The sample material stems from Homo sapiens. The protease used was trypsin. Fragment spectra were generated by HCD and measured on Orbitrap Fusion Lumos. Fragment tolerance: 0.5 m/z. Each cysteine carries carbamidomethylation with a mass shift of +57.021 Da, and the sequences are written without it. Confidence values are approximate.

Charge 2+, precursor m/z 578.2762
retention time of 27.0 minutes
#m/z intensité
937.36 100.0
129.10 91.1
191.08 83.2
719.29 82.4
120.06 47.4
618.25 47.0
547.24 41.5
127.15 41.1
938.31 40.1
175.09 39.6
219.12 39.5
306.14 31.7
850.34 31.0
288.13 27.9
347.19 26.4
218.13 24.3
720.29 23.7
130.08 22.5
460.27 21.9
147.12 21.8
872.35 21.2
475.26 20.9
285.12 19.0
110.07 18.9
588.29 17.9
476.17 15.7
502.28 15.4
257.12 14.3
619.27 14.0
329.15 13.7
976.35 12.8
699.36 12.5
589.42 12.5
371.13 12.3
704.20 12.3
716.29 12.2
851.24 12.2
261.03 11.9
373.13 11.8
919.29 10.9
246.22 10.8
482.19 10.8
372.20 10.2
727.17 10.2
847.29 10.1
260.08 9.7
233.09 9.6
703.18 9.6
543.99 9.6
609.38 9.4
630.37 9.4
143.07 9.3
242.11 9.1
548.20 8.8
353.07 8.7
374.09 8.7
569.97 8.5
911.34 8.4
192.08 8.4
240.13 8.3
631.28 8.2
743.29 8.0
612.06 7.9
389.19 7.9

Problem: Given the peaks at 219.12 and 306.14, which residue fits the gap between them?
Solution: Gap of 87.02 observed, consistent with residue mass 87.03 for serine (S).

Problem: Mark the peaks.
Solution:
175.09  y(1)
246.22  y(2)
347.19  y(3)
476.17  y(4)
547.24  y(5)
618.25  y(6)
719.29  y(7)
850.34  y(8)
937.36  y(9)
219.12  b(2)
306.14  b(3)
329.15  y(3)-H2O
288.13  b(3)-H2O
191.08  a(2)
120.06  imm F
548.20  y(5) M+1
619.27  y(6) M+1
720.29  y(7) M+1
851.24  y(8) M+1
938.31  y(9) M+1

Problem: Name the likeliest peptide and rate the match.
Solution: AFSMTAAETAR, 0.99

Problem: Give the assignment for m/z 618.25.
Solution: That's y(6) at m/z 618.25, in other words the last 6 residues (AAETAR), charge 1+.

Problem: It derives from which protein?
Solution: Ryanodine receptor 1 (RYR1, P21817), residues 1983 to 1993.